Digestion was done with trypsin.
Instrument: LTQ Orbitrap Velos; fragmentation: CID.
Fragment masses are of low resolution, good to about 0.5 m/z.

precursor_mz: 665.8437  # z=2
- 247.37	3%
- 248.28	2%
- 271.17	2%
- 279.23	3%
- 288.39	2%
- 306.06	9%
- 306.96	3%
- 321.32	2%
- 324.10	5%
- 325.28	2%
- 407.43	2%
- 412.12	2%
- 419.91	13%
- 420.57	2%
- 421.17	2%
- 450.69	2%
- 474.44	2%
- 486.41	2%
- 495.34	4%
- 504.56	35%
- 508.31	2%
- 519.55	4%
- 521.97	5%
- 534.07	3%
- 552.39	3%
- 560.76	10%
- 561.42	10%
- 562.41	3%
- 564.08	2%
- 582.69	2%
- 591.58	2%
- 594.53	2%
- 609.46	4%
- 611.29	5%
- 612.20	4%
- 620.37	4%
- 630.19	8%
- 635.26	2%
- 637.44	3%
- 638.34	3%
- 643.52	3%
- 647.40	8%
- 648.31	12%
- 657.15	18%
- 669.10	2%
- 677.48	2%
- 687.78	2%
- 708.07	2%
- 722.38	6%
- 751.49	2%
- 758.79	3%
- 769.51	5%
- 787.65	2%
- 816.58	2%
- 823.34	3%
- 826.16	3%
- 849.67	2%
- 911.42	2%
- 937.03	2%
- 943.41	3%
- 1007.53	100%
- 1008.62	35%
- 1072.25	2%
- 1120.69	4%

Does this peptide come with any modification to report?
Yes, the peptide carries carbamidomethylation on C7.

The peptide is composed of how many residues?
Length: 13 residues.

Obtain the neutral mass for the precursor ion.
Multiplying (m/z − 1.00728) by 2 gives a neutral mass of 1329.673 Da.

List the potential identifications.
LPIPSTC[Carbamidomethyl]AASSAR
Est. probability: 0.99

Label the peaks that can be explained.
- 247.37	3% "n/a"
- 248.28	2% "n/a"
- 271.17	2% "n/a"
- 279.23	3% "n/a"
- 288.39	2% "n/a"
- 306.06	9% "b3-18"
- 306.96	3% "n/a"
- 321.32	2% "n/a"
- 324.10	5% "n/a"
- 325.28	2% "n/a"
- 407.43	2% "n/a"
- 412.12	2% "n/a"
- 419.91	13% "n/a"
- 420.57	2% "n/a"
- 421.17	2% "n/a"
- 450.69	2% "n/a"
- 474.44	2% "n/a"
- 486.41	2% "n/a"
- 495.34	4% "n/a"
- 504.56	35% "y10^2"
- 508.31	2% "b5"
- 519.55	4% "n/a"
- 521.97	5% "n/a"
- 534.07	3% "n/a"
- 552.39	3% "n/a"
- 560.76	10% "y11^2"
- 561.42	10% "n/a"
- 562.41	3% "n/a"
- 564.08	2% "n/a"
- 582.69	2% "n/a"
- 591.58	2% "n/a"
- 594.53	2% "n/a"
- 609.46	4% "b6"
- 611.29	5% "n/a"
- 612.20	4% "n/a"
- 620.37	4% "n/a"
- 630.19	8% "n/a"
- 635.26	2% "n/a"
- 637.44	3% "n/a"
- 638.34	3% "n/a"
- 643.52	3% "n/a"
- 647.40	8% "n/a"
- 648.31	12% "n/a"
- 657.15	18% "p-18^2"
- 669.10	2% "n/a"
- 677.48	2% "n/a"
- 687.78	2% "n/a"
- 708.07	2% "n/a"
- 722.38	6% "y7"
- 751.49	2% "b7-18"
- 758.79	3% "n/a"
- 769.51	5% "b7"
- 787.65	2% "n/a"
- 816.58	2% "n/a"
- 823.34	3% "y8"
- 826.16	3% "n/a"
- 849.67	2% "n/a"
- 911.42	2% "b9"
- 937.03	2% "n/a"
- 943.41	3% "n/a"
- 1007.53	100% "y10"
- 1008.62	35% "y10 isotope"
- 1072.25	2% "n/a"
- 1120.69	4% "y11"

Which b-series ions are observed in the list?
b5, b6, b7 and b9.

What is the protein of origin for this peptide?
glucan 1,4-alpha-glucosidase (BN1708_007053, A0A0G4MQM3), residues 560 to 572; it is shared, with other genes numbering 3.